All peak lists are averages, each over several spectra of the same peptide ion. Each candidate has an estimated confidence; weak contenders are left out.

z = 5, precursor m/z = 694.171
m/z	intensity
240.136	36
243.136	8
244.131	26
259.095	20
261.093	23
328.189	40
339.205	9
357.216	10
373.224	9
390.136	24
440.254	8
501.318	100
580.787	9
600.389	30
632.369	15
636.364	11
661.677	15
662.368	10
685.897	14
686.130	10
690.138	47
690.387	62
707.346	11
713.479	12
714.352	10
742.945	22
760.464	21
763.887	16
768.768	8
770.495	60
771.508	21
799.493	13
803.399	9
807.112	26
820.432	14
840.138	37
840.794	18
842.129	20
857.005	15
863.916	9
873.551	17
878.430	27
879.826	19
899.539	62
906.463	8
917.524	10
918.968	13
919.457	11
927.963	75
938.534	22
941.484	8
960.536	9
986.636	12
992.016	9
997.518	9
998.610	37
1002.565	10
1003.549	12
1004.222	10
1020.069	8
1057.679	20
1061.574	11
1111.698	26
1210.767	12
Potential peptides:
1. DVLMEEIIANYHANTKDAEVVLVEGLVPTRK	near certain, 99%
Monoisotopic mass: 3465.8178 Da | Matched intensity: 37% | Backbone bonds with an ion: 14 of 30
Peak identities: [(501.318, "y4"), (600.389, "y5"), (713.479, "y6"), (770.495, "y7"), (899.539, "y8"), (998.610, "y9"), (1111.698, "y10"), (1210.767, "y11"), (842.129, "y23+++"), (879.826, "y24+++"), (917.524, "y25+++"), (960.536, "y26+++"), (1003.549, "y27+++"), (328.189, "b3"), (390.136, "MEE internal"), (771.508, "y7 13C")]

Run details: Organism of origin: Escherichia coli. Fragmented using HCD.